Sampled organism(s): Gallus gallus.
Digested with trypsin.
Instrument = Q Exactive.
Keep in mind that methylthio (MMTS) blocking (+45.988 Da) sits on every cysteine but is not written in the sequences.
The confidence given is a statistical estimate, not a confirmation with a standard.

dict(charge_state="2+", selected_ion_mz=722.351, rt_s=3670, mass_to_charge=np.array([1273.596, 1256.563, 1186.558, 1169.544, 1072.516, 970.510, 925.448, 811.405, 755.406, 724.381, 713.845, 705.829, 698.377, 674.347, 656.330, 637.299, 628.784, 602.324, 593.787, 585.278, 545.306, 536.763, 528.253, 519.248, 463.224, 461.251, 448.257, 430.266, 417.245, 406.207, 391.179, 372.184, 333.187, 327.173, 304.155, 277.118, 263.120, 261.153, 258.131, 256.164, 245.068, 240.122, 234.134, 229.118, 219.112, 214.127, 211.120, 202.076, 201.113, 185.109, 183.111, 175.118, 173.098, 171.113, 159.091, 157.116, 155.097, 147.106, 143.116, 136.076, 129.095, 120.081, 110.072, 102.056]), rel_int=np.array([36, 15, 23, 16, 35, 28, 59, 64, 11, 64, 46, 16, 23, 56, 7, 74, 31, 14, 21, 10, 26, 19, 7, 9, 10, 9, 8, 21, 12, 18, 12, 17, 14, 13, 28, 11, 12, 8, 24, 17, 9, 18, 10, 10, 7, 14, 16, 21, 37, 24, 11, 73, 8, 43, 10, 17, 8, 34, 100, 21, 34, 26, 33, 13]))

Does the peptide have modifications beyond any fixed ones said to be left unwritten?
Modifications to report: none.

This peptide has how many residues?
Residues: 12.

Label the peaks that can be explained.
175.118 y1 +R, 417.245 y3 +IE, 545.306 y4 +Q, 674.347 y5 +E, 811.405 y6 +H, 406.207 y6++, 925.448 y7 +N, 463.224 y7++, 1072.516 y8 +F, 536.763 y8++, 1186.558 y9 +N, 593.787 y9++, 1273.596 y10 +S, 637.299 y10++, 171.113 b2 +GI, 372.184 b4 +SN, 656.330 y5-H2O, 528.253 y8-NH3++, 1169.544 y9-NH3, 1256.563 y10-NH3, 628.784 y10-NH3++, 143.116 a2, 713.845 prec-NH3++, 102.056 imm. E, 110.072 imm. H, 120.081 imm. F

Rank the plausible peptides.
1. GISNFNHEQIER	99%